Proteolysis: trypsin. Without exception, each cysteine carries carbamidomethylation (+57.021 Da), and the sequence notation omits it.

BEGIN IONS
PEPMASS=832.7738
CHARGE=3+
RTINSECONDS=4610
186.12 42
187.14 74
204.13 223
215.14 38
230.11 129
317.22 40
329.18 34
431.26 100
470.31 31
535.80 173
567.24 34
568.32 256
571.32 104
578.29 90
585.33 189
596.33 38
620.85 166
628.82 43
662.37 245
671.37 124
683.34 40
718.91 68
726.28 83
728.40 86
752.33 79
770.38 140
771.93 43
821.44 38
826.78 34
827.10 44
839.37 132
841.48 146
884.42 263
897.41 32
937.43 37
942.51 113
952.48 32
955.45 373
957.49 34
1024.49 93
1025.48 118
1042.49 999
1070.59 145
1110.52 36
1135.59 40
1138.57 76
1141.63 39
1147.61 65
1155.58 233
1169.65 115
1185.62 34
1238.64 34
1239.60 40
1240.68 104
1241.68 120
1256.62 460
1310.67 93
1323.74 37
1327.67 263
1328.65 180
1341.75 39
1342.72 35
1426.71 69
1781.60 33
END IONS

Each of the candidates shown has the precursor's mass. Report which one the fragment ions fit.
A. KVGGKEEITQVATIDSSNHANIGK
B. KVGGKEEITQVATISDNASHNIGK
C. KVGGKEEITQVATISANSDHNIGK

Choice C (KVGGKEEITQVATISANSDHNIGK). Matched b and y ions per candidate: 22 for A, 24 for B and 27 for C.

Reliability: very high, 99%
Matched peaks: 204.13 is y2 | 317.22 is y3 | 431.26 is y4 | 568.32 is y5 | 683.34 is y6 | 770.38 is y7 | 884.42 is y8 | 955.45 is y9 | 1042.49 is y10 | 1155.58 is y11 | 578.29 is y11²⁺ | 1256.62 is y12 | 628.82 is y12²⁺ | 1327.67 is y13 | 1426.71 is y14 | 470.31 is b5 | 728.40 is b7 | 841.48 is b8 | 942.51 is b9 | 1070.59 is b10 | 535.80 is b10²⁺ | 1169.65 is b11 | 585.33 is b11²⁺ | 1240.68 is b12 | 620.85 is b12²⁺ | 1341.75 is b13 | 671.37 is b13²⁺ | 186.12 is y2-H2O | 937.43 is y9-H2O | 1024.49 is y10-H2O | 1025.48 is y10-NH3 | 1138.57 is y11-NH3 | 1238.64 is y12-H2O | 1239.60 is y12-NH3 | 1323.74 is b13-H2O | 662.37 is b13-H2O²⁺ | 718.91 is b14-H2O²⁺ | 826.78 is precursor-H2O³⁺ | 827.10 is precursor-NH3³⁺ | 187.14 is IT-CO internal | 215.14 is IT internal | 230.11 is TQ internal | 329.18 is TQV internal | 1241.68 is b12+i